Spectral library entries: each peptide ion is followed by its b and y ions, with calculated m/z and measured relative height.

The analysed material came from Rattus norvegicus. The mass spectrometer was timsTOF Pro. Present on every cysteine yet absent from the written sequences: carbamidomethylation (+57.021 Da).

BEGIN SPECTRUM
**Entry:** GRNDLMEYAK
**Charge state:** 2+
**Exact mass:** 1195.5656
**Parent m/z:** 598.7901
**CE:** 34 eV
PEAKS
218.150 (4888) = y2
381.213 (5225) = y3
443.200 (5776) = b4
510.256 (6001) = y4
556.284 (10000) = b5
641.296 (8223) = y5
687.324 (9224) = b6
816.367 (6445) = b7
869.407 (7334) = y7
979.430 (6445) = b8
983.450 (5557) = y8
1050.467 (1222) = b9
END SPECTRUM

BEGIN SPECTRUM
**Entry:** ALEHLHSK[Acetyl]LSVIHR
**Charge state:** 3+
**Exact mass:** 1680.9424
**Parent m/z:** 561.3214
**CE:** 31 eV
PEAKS
306.185 (5918) = y5²⁺
312.178 (1000) = y2
362.727 (5581) = y6²⁺
394.706 (7334) = b7²⁺
425.262 (6333) = y3
451.230 (2333) = b4
479.759 (7085) = b8²⁺
491.296 (8169) = y8²⁺
524.330 (2666) = y4
536.301 (6499) = b9²⁺
559.825 (7749) = y9²⁺
564.314 (6084) = b5
579.817 (5498) = b10²⁺
611.362 (8750) = y5
616.367 (7583) = y10²⁺
684.897 (10000) = y11²⁺
685.893 (9585) = b12²⁺
701.373 (2084) = b6
724.446 (4917) = y6
749.418 (8169) = y12²⁺
788.405 (6250) = b7
805.960 (6333) = y13²⁺
894.552 (5166) = y7
958.510 (3333) = b8
981.584 (3416) = y8
1071.595 (1666) = b9
1231.727 (3916) = y10
END SPECTRUM

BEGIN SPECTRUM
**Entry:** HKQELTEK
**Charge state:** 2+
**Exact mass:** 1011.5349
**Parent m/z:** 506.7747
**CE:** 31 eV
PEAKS
266.161 (6602) = b2
276.155 (10000) = y2
377.203 (8799) = y3
490.287 (5498) = y4
619.330 (5498) = y5
636.346 (3701) = b5
737.394 (3501) = b6
747.388 (4099) = y6
866.437 (5200) = b7
875.483 (5098) = y7
END SPECTRUM

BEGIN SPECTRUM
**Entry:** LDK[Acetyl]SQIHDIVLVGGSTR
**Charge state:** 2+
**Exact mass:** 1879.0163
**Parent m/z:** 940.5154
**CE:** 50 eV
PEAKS
399.224 (6709) = b3
420.220 (3948) = y4
477.242 (7500) = y5
486.256 (5396) = b4
576.310 (6250) = y6
614.314 (3027) = b5
689.394 (4473) = y7
727.398 (10000) = b6
788.462 (7500) = y8
864.457 (6313) = b7
901.547 (6909) = y9
979.484 (4080) = b8
1016.573 (5459) = y10
1092.568 (4670) = b9
1153.632 (4868) = y11
1191.637 (3948) = b10
1266.716 (3289) = y12
1394.775 (3157) = y13
1403.789 (2961) = b12
1481.807 (1448) = y14
END SPECTRUM

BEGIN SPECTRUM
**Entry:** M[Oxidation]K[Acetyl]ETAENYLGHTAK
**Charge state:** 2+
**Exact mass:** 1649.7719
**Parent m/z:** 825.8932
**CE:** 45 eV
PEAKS
318.148 (10000) = b2
319.198 (1180) = y3
447.191 (5171) = b3
456.257 (3765) = y4
513.278 (5337) = y5
548.238 (3540) = b4
619.276 (2472) = b5
626.362 (5449) = y6
748.318 (1967) = b6
789.425 (4607) = y7
862.361 (2079) = b7
903.468 (4888) = y8
1025.424 (2698) = b8
1032.511 (1461) = y9
1103.548 (2642) = y10
1138.509 (1967) = b9
1195.530 (506) = b10
1204.596 (4214) = y11
1333.638 (2529) = y12
END SPECTRUM

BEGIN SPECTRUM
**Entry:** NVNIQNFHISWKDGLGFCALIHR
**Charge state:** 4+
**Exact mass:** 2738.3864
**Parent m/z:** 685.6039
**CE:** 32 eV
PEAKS
305.195 (9810) = y5²⁺
328.162 (10000) = b3
487.255 (9424) = y8²⁺
538.346 (7114) = y4
569.304 (6060) = b5
609.383 (6060) = y5
629.822 (5190) = y11²⁺
693.869 (9229) = y12²⁺
769.414 (5674) = y6
916.482 (5098) = y7
973.504 (5962) = y8
1150.081 (4326) = y19²⁺
END SPECTRUM

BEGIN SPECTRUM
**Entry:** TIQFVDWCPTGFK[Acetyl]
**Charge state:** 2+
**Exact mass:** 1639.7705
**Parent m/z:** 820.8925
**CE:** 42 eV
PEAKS
336.192 (4441) = y2
343.198 (1948) = b3
393.213 (2805) = y3
490.266 (1324) = b4
494.261 (2935) = y4
589.334 (2156) = b5
591.314 (10000) = y5
704.361 (2676) = b6
751.344 (2805) = y6
890.441 (2625) = b7
937.424 (519) = y7
1050.471 (1455) = b8
1052.451 (1195) = y8
1151.519 (1273) = y9
1298.587 (1663) = y10
1305.593 (779) = b11
END SPECTRUM

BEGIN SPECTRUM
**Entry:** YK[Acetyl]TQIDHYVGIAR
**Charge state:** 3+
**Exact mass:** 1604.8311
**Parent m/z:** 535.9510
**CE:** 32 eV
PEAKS
246.156 (1943) = y2
334.176 (2532) = b2
408.230 (3862) = y7²⁺
416.262 (10000) = y4
435.224 (1509) = b3
464.730 (2610) = b7²⁺
465.743 (2480) = y8²⁺
515.330 (5498) = y5
522.285 (2634) = y9²⁺
546.261 (2302) = b8²⁺
563.282 (2404) = b4
586.315 (1381) = y10²⁺
636.838 (5679) = y11²⁺
678.393 (8032) = y6
680.848 (1406) = b11²⁺
721.891 (5088) = y12²⁺
791.393 (1714) = b6
815.452 (4246) = y7
928.452 (1125) = b7
930.479 (2404) = y8
1043.563 (1663) = y9
1171.622 (563) = y10
END SPECTRUM